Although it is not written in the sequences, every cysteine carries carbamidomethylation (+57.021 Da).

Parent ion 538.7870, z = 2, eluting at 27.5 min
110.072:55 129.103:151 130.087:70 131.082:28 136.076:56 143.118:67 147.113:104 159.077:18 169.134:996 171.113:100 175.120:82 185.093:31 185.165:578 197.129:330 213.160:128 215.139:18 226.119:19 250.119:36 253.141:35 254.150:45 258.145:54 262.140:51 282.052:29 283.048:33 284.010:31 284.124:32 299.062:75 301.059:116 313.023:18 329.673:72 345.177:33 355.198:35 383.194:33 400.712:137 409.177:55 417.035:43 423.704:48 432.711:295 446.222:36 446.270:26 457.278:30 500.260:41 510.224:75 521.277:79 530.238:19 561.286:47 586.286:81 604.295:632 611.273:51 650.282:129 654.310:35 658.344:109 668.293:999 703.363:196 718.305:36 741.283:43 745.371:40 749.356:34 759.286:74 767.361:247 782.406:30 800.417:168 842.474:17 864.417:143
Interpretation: VIPVGTTM[+15.9949]DK 99%
Modifications: oxidation on M8
Molecular formula: C46H81N11O16S
Monoisotopic mass: 1075.5583 Da
Precursor error: +1.0 ppm
Source protein: Protein artemis (DCLRE1C, Q96SD1)
Residues: 341-350
Taxon: Homo sapiens
Identified fragments: 668.293 = y6; 604.295 = y6-CH4SO; 185.165 = a2; 432.711 = y8^2; 767.361 = y7; 703.363 = y7-CH4SO; 800.417 = y8-CH4SO; 129.103 = y1-H2O; 864.417 = y8; 400.712 = y8-CH4SO^2; 650.282 = y6-H2O; 213.160 = b2; 147.113 = y1; 510.224 = y4; 130.087 = y1-NH3; 409.177 = y3; 258.145 = int VGT; 611.273 = y5; 262.140 = y2; 423.704 = y8-H2O^2; 254.150 = int PVG; 446.222 = y4-CH4SO; 355.198 = int PVGT; 749.356 = y7-H2O; 345.177 = y3-CH4SO

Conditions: The material is from Homo sapiens. The data were collected using HCD fragmentation.